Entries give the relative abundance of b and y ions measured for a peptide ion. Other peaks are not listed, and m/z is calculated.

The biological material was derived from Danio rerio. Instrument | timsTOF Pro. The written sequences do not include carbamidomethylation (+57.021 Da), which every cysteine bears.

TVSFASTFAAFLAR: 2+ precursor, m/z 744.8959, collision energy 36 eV
577.3456 : 1.00 y(5)
201.1234 : 0.97 b(2)
648.3828 : 0.90 y(6)
359.2401 : 0.82 y(3)
288.1554 : 0.78 b(3)
983.5309 : 0.74 y(9)
506.2609 : 0.64 b(5)
506.3085 : 0.48 y(4)
1054.5680 : 0.36 y(10)
435.2238 : 0.31 b(4)
246.1561 : 0.29 y(2)
896.4988 : 0.27 y(8)
1201.6365 : 0.25 y(11)
1288.6685 : 0.25 y(12)
841.4091 : 0.23 b(8)
795.4512 : 0.18 y(7)
694.3406 : 0.16 b(7)
593.2930 : 0.14 b(6)

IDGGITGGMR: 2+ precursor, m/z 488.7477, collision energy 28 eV
863.4040 : 1.00 y(9)
671.3359 : 0.65 b(8)
521.2501 : 0.62 y(5)
748.3770 : 0.61 y(8)
343.1612 : 0.41 b(4)
634.3341 : 0.38 y(6)
691.3556 : 0.36 y(7)
286.1397 : 0.35 b(3)
420.2024 : 0.31 y(4)
229.1183 : 0.17 b(2)
802.3763 : 0.15 b(9)
557.2930 : 0.07 b(6)

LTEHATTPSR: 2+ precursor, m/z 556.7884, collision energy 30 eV
561.2991 : 1.00 y(5)
632.3362 : 0.67 y(6)
460.2514 : 0.52 y(4)
769.3951 : 0.40 y(7)
359.2037 : 0.32 y(3)
653.3253 : 0.23 b(6)
898.4377 : 0.21 y(8)
552.2776 : 0.20 b(5)
481.2405 : 0.20 b(4)
262.1510 : 0.16 y(2)
344.1816 : 0.06 b(3)
999.4854 : 0.04 y(9)
754.3730 : 0.03 b(7)

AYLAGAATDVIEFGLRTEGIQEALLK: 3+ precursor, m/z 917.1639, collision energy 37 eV
348.1918 : 1.00 b(3)
235.1077 : 0.55 b(2)
547.2875 : 0.48 b(6)
419.2289 : 0.36 b(4)
618.3246 : 0.28 b(7)
852.4700 : 0.24 y(15)(2+)
909.0120 : 0.23 y(16)(2+)
787.9487 : 0.21 y(14)(2+)
834.3992 : 0.21 b(9)
1102.1021 : 0.21 y(20)(2+)
685.9037 : 0.18 y(12)(2+)
719.3723 : 0.18 b(8)
1016.0597 : 0.18 y(18)(2+)
260.1969 : 0.18 y(2)
1137.6206 : 0.18 y(21)(2+)
1201.6499 : 0.18 y(23)(2+)
629.3617 : 0.17 y(11)(2+)
958.5462 : 0.16 y(17)(2+)
1066.5835 : 0.16 y(19)(2+)
1166.1313 : 0.16 y(22)(2+)
476.2504 : 0.15 b(5)
824.9383 : 0.14 b(16)(2+)
714.4145 : 0.12 y(13)(2+)
1258.1919 : 0.10 y(24)(2+)
933.4677 : 0.10 b(10)
444.3181 : 0.09 y(4)
573.3607 : 0.05 y(5)
373.2809 : 0.04 y(3)

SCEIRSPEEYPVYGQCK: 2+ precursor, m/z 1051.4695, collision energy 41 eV
492.2235 : 1.00 y(4)
1088.4677 : 0.54 b(9)
307.1435 : 0.40 y(2)
655.2868 : 0.27 y(5)
646.2977 : 0.13 b(5)

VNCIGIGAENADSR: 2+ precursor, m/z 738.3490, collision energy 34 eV
262.1510 : 1.00 y(2)
544.2548 : 0.87 b(5)
487.2333 : 0.71 b(4)
691.3005 : 0.52 y(6)
989.4647 : 0.40 y(10)
374.1493 : 0.37 b(3)
932.4432 : 0.37 y(9)
819.3591 : 0.23 y(8)
1301.5791 : 0.17 b(13)

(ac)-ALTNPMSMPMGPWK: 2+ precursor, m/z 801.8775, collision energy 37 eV
328.1867 : 1.00 b(3)
715.3596 : 0.59 y(6)
487.2664 : 0.42 y(4)
539.2824 : 0.41 b(5)
333.1921 : 0.40 y(2)
757.3549 : 0.40 b(7)
227.1390 : 0.39 b(2)
1161.5254 : 0.34 y(10)
442.2296 : 0.29 b(4)
430.2449 : 0.28 y(3)
670.3229 : 0.27 b(6)
933.4321 : 0.21 y(8)
1064.4725 : 0.18 y(9)
618.3068 : 0.16 y(5)
846.4001 : 0.16 y(7)
1275.5682 : 0.11 y(11)
888.3954 : 0.05 b(8)
1376.6160 : 0.05 y(12)

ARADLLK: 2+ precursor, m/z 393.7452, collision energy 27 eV
414.2096 : 1.00 b(4)
527.2936 : 0.14 b(5)
299.1826 : 0.05 b(3)
640.3777 : 0.04 b(6)
228.1455 : 0.04 b(2)
559.3450 : 0.03 y(5)
260.1969 : 0.02 y(2)
715.4461 : 0.01 y(6)
373.2809 : 0.01 y(3)